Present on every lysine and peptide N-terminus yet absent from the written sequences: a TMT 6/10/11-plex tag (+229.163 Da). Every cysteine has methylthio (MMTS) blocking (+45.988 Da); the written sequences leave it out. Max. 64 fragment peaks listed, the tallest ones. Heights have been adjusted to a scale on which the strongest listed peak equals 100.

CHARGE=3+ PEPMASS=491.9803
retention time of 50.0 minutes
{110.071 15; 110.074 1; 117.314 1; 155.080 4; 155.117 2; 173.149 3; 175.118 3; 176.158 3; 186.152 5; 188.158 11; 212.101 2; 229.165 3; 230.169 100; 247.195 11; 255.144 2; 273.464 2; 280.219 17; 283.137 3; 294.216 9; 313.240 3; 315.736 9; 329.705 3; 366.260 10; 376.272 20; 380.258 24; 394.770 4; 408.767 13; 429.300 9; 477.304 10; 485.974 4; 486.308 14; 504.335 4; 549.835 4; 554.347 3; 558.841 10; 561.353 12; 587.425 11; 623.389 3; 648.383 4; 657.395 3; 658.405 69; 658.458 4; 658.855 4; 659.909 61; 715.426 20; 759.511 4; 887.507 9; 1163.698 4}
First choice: KATGPGQK, very high
Precursor mass error: -6.3 ppm | Matched intensity: 61% | Measured neutral mass: 1472.919 Da | Order not fixed by the main ion series: none
Annotated peaks: 155.080 internal GP | 212.101 internal GPG | 230.169 whole tag | 283.137 internal PGQ | 294.216 b_1++ | 329.705 y_4++ | 376.272 y_1+ | 380.258 b_3++ | 408.767 b_4++ | 485.974 parent-H2O+++ | 486.308 parent-NH3+++ | 504.335 y_2+ | 549.835 b_7++ | 561.353 y_3+ | 587.425 b_1+ | 658.405 y_4+ | 658.458 b_2+ | 715.426 y_5+ | 759.511 b_3+ | 887.507 y_7+

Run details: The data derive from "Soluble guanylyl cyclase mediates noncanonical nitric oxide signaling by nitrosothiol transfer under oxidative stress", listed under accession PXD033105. Species listed for the study: Mus musculus and Rattus norvegicus. Proteins were cut into peptides with trypsin. Instrument: Q Exactive HF.